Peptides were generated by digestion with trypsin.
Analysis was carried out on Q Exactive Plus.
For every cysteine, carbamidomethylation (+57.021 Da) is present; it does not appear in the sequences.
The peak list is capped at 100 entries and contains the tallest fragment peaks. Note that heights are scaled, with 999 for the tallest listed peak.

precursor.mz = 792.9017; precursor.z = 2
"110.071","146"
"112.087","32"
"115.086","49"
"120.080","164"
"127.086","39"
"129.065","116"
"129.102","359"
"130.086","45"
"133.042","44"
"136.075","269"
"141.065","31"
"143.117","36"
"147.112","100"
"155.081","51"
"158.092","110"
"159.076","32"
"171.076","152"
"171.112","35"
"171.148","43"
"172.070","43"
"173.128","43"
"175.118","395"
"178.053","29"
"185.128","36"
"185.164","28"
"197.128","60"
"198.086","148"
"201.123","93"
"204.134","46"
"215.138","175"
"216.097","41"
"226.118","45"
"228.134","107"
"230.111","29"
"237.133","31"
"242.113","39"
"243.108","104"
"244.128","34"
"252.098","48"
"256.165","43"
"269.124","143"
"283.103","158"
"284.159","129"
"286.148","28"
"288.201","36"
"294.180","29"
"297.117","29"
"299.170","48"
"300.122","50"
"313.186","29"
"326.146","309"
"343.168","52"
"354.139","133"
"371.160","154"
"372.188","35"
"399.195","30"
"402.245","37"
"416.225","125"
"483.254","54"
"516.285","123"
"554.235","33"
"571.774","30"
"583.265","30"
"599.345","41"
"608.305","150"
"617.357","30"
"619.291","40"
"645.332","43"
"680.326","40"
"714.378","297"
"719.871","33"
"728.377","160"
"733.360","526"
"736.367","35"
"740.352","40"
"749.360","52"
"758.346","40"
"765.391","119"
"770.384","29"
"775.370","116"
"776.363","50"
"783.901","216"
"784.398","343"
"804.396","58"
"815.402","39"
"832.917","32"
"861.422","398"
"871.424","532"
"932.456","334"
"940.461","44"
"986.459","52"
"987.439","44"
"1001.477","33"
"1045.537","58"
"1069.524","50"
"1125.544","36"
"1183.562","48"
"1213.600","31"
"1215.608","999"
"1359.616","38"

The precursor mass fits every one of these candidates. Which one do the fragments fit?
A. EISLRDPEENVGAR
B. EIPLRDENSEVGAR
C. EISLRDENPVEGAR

EISLRDPEENVGAR, candidate A. The counts of b and y ions that match are 13 for A, 5 for B and 7 for C.

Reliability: 0.99
Assigned peaks:
175.118  y1 +R
402.245  y4 +VGA
516.285  y5 +N
645.332  y6 +E
871.424  y8 +PE
986.459  y9 +D
571.774  y10^2+ +R
728.377  y13^2+ +ISL
599.345  b5
714.378  b6 +D
940.461  b8 +PE
1069.524  b9 +E
1183.562  b10 +N
158.092  y1-NH3
286.148  y3-NH3
1125.544  y10-NH3
719.871  y13-NH3^2+
215.138  a2
783.901  precursor-H2O^2+
784.398  precursor-NH3^2+
228.134  internal VGA
112.087  Imm-R-NH3